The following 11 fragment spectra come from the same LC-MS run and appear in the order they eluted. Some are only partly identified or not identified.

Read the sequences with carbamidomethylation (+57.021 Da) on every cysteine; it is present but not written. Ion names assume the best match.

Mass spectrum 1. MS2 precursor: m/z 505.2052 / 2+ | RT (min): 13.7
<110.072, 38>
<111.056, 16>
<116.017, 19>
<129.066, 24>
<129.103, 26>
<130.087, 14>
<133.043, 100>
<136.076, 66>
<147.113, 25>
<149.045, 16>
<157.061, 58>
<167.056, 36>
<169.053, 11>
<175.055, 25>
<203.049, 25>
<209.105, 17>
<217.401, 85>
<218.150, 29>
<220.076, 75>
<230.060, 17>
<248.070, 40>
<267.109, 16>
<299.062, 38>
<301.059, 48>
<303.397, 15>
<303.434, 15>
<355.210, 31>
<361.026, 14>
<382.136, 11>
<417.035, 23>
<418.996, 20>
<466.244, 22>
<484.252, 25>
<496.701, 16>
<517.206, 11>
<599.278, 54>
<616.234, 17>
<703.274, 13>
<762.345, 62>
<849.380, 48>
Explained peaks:
y1 147.113
y2 218.150
y3 355.210
y4 484.252
y5 599.278
y6 762.345
y7 849.380
b2 248.070
y1-H2O 129.103
y1-NH3 130.087
y4-H2O 466.244
b2-H2O 230.060
a1 133.043
a2 220.076
internal-HA 209.105
internal-EH 267.109
internal-DEH 382.136
imm H 110.072
imm Y 136.076
Proposed sequence: CSYDEHAK (0.99)

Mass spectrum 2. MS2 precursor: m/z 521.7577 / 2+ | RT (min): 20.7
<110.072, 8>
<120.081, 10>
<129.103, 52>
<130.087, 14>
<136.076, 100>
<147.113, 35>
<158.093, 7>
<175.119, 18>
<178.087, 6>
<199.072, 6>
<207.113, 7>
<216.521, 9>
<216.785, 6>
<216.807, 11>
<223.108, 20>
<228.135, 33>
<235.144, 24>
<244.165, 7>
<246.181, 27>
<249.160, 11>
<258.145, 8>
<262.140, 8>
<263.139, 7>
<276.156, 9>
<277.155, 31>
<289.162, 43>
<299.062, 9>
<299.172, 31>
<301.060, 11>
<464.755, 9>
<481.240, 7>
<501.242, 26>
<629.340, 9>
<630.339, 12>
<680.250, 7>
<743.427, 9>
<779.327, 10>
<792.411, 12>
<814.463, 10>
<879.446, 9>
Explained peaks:
y1 147.113
y8 792.411
y9 879.446
y1-H2O 129.103
y1-NH3 130.087
a2 223.108
imm Y 136.076
Proposed sequence: YSSASEAISK (0.75)

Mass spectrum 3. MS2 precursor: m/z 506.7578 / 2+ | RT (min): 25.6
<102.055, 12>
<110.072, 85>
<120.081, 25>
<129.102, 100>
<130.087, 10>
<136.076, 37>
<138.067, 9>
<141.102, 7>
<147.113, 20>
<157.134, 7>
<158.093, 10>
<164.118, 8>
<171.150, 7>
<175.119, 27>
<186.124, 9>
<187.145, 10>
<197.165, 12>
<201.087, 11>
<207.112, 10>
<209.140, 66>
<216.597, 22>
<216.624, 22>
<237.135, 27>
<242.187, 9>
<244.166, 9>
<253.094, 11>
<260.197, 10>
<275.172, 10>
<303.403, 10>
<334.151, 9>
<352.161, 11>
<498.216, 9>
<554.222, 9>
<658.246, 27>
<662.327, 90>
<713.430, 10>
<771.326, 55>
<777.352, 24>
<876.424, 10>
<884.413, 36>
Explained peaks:
y1 175.119
y3 498.216
y4 658.246
y5 771.326
y6 884.413
b2 242.187
y1-NH3 158.093
imm Y 136.076
Proposed sequence: KLICYCR (0.99)

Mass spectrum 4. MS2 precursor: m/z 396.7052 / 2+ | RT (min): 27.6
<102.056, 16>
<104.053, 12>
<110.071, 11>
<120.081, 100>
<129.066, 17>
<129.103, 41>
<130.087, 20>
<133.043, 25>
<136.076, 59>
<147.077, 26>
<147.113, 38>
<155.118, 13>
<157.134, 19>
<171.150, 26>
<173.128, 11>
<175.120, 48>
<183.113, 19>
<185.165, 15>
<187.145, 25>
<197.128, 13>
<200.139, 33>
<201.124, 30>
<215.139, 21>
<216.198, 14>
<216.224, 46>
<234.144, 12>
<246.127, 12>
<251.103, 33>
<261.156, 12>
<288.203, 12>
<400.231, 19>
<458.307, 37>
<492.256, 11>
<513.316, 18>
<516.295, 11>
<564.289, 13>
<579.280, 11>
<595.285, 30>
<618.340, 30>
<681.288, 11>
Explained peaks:
y1 175.120
y2 288.203
y4 458.307
y5 618.340
a2 147.077
imm C(cam) 133.043
Proposed sequence: SSCGLLR (0.80)

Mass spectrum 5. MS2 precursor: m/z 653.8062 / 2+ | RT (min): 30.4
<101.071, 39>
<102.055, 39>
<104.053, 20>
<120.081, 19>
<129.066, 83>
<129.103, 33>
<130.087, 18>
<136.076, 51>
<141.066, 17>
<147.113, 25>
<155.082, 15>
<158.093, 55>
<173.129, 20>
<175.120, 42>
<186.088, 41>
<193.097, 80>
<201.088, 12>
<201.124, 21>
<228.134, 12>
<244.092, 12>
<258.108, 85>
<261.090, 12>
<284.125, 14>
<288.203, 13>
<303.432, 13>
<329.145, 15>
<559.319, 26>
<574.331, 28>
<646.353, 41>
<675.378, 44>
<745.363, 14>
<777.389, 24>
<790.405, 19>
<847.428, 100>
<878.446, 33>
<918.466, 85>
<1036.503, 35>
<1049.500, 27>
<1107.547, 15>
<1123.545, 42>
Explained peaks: no assignments
Proposed sequence: none found

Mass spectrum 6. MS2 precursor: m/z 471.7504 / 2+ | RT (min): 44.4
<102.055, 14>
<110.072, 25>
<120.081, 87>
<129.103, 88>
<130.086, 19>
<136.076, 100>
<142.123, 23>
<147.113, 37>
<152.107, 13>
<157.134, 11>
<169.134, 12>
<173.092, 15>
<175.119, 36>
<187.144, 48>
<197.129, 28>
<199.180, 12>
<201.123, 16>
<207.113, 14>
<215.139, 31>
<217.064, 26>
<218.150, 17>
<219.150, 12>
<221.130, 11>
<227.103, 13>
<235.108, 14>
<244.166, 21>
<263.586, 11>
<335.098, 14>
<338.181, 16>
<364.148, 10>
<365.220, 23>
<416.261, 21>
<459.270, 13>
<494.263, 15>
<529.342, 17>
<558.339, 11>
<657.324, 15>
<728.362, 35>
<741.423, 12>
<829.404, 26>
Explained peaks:
y1 147.113
y2 218.150
y3 365.220
y4 494.263
y5 657.324
y6 728.362
y7 829.404
b2 215.139
y1-H2O 129.103
y1-NH3 130.086
y2-NH3 201.123
b2-H2O 197.129
a2 187.144
internal-TA 173.092
internal-AY-CO 207.113
internal-AY 235.108
internal-AYE 364.148
imm E 102.055
imm F 120.081
imm Y 136.076
Proposed sequence: LTAYEFAK (0.99)

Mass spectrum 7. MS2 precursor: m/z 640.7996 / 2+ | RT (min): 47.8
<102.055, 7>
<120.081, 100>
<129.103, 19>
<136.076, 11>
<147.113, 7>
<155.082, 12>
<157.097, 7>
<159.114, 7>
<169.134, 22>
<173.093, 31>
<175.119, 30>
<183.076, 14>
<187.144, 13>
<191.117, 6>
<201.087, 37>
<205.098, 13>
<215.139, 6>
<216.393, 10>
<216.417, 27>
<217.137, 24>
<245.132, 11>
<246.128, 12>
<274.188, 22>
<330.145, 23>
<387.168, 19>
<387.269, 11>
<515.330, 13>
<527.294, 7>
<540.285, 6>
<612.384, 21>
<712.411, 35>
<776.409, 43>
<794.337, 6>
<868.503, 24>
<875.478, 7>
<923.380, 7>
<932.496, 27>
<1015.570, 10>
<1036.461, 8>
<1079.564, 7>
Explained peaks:
y1 147.113
y7 794.337
y8 923.380
y9 1036.461
b2 245.132
y1-H2O 129.103
a2 217.137
imm E 102.055
Proposed sequence: LMIEMDGTENK (0.85)
Apparently also in the isolation window: EAFGVNM[Oxidation]QIVR (2+), giving y1 175.119, b2 201.087, y2 274.188, y3 387.269, y4 515.330, y6 776.409, y7 875.478, y8 932.496, y9 1079.564

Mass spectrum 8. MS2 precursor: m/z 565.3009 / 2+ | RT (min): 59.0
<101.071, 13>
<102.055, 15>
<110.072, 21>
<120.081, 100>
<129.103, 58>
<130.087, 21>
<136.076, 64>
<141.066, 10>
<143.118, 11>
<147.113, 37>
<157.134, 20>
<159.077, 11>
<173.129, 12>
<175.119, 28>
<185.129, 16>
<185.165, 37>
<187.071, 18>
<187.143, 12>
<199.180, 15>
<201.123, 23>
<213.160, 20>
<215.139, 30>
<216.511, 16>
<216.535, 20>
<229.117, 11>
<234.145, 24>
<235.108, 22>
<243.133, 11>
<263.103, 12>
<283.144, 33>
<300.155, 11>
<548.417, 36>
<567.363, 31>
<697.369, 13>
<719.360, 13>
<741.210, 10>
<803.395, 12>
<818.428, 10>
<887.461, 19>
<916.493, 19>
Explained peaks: no assignments
Proposed sequence: unknown

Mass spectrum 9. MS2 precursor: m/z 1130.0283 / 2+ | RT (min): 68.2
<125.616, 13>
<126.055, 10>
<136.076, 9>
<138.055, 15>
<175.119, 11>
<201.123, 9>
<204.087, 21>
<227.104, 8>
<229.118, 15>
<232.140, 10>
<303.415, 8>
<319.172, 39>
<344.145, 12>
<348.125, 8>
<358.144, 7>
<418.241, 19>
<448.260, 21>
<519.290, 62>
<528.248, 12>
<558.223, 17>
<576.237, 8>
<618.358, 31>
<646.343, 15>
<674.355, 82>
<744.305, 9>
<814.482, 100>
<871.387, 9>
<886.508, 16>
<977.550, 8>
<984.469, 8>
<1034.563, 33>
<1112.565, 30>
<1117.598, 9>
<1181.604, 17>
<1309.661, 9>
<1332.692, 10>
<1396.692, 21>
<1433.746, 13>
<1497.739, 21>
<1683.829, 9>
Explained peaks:
y1 175.119
y2 232.140
y3 319.172
y4 418.241
y5 519.290
y6 618.358
y8 814.482
y9 977.550
y10 1034.563
y11 1181.604
y12 1309.661
y13 1396.692
y14 1497.739
y15 1683.829
b2 229.118
b5 576.237
y11-CH4SO 1117.598
y13-CH4SO 1332.692
y14-CH4SO 1433.746
b5-H2O 558.223
b6-H2O 744.305
a2 201.123
internal-MDT 348.125
imm Y 136.076
Proposed sequence: EVMDTWTSQM[Oxidation]GYPVVTVSGR (0.99)

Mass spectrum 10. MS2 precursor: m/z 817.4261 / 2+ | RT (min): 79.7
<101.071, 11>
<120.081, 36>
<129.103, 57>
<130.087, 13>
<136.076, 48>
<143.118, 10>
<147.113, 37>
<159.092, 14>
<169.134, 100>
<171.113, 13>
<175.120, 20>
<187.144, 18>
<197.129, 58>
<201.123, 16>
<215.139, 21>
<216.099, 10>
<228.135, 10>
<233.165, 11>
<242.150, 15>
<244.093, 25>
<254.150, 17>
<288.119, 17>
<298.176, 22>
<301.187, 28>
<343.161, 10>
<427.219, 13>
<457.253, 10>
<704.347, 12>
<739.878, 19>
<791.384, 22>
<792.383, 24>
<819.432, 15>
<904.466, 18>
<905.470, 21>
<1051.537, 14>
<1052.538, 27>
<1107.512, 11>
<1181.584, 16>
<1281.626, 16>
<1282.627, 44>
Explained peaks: no assignments
Proposed sequence: unassigned

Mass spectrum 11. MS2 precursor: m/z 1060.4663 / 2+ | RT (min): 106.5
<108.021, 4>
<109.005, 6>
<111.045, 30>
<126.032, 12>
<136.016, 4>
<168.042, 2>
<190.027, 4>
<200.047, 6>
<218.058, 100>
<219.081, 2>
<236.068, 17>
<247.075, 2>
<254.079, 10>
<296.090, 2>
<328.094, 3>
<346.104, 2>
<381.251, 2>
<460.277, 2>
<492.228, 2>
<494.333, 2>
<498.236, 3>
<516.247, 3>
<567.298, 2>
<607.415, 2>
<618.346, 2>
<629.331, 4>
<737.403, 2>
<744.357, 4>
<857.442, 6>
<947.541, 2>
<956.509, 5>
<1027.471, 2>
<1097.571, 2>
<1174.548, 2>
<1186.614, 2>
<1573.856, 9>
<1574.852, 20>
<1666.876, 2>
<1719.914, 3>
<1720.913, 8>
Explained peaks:
y4 492.228
y8 1027.471
y9 1174.548
b2 247.075
a2 219.081
Proposed sequence: DMEDLENVFYQMIDETK (0.90)

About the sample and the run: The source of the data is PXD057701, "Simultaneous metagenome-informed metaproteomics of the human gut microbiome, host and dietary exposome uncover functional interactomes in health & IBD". The study's record names Homo sapiens and Mus musculus. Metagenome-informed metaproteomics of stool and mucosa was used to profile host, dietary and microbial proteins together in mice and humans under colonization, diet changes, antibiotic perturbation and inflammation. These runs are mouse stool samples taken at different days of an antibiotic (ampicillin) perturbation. The protease used was trypsin. Peptide fragmentation: HCD.